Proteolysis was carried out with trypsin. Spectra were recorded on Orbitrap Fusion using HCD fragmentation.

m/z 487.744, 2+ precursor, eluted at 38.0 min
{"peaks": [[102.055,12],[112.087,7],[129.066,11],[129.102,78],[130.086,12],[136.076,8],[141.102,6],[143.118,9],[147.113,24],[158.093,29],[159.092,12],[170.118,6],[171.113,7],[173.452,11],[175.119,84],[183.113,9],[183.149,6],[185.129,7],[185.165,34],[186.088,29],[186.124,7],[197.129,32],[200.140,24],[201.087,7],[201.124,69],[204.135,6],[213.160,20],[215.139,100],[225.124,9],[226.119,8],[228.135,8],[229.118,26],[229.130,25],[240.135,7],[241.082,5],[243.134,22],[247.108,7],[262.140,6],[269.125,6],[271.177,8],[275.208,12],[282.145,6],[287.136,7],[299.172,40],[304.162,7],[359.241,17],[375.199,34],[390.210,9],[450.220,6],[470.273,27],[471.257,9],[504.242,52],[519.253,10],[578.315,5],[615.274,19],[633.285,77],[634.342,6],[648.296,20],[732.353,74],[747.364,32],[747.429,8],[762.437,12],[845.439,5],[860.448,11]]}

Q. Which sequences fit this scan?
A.
- EIVEEAER	secure, 99%

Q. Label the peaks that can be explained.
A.
a(1): 102.06
Imm-R-NH3: 112.09
y(1)-NH3: 158.09
y(1): 175.12
IV-CO internal: 185.17
EA internal: 201.09
VE-CO internal: 201.12
IV internal: 213.16
a(2): 215.14
b(2)-H2O: 225.12
VE internal: 229.12
b(2): 243.13
y(2)-NH3: 287.14
y(2): 304.16
y(3): 375.20
y(4): 504.24
y(5)-H2O: 615.27
y(5): 633.29
y(6): 732.35
y(7): 845.44